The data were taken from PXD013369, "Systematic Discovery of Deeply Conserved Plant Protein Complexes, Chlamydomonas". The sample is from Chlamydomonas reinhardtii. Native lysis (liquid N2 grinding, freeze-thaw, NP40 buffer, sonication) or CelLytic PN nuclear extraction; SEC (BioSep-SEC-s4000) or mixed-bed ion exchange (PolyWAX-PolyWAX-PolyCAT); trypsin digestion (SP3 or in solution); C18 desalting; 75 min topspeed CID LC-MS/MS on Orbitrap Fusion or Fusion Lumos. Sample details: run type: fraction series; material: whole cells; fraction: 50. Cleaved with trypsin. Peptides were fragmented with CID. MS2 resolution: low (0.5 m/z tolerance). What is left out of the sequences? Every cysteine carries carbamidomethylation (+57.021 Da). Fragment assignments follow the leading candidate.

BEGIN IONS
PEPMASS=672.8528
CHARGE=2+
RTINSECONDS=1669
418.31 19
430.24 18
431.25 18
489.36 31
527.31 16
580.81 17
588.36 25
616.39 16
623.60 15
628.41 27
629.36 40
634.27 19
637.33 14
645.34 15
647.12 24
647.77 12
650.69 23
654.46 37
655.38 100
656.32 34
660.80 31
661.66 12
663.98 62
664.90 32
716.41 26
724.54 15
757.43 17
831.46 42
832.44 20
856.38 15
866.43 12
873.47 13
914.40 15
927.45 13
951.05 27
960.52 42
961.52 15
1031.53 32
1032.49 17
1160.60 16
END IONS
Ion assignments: 418.31 y4; 489.36 y5; 588.36 y6; 716.41 y8; 831.46 y9; 960.52 y10; 1031.53 y11; 1160.60 y12; 580.81 y12 2+; 616.39 y13 2+; 629.36 b6; 757.43 b8; 856.38 b9; 927.45 b10; 663.98 p-H2O 2+; 832.44 y9 iso1; 961.52 y10 iso1; 1032.49 y11 iso1
Call: LAEAEDGAVATVAK, 99%
Cleavages seen: 9 of 13
Protein: GRIP domain-containing protein (CHLRE_09g398808v5, A0A2K3DEU8)
Protein positions: 374-387
Observed mass: 1343.691 Da
Order taken from the database: G7-A8, T11-K14